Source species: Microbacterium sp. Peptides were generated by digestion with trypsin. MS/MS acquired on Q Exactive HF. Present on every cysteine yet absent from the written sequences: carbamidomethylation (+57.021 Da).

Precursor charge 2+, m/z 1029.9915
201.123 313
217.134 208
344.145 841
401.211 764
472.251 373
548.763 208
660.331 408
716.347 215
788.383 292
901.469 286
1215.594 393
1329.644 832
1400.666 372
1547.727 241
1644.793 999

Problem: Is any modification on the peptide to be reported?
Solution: No, none.

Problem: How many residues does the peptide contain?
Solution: Peptide length = 19 residues.

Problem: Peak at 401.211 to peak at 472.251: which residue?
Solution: A gap of 71.040 fits alanine (A), residue mass 71.037.

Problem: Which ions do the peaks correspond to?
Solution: 401.21: y3; 472.25: y4; 660.33: y6; 788.38: y7; 901.47: y8; 1215.59: y11; 1329.64: y12; 1400.67: y13; 1547.73: y14; 1644.79: y15; 344.15: b3; 201.12: a2

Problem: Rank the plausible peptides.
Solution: DIDAPFANGEQLQSTAPER [high]

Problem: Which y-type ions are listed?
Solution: y3, y4, y6, y7, y8, y11, y12, y13, y14 and y15.

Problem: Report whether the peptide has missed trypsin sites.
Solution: No.

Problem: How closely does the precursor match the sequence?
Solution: Since the calculated m/z is 1029.9900, the error works out to +1.5 ppm.

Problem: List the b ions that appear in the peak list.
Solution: b3.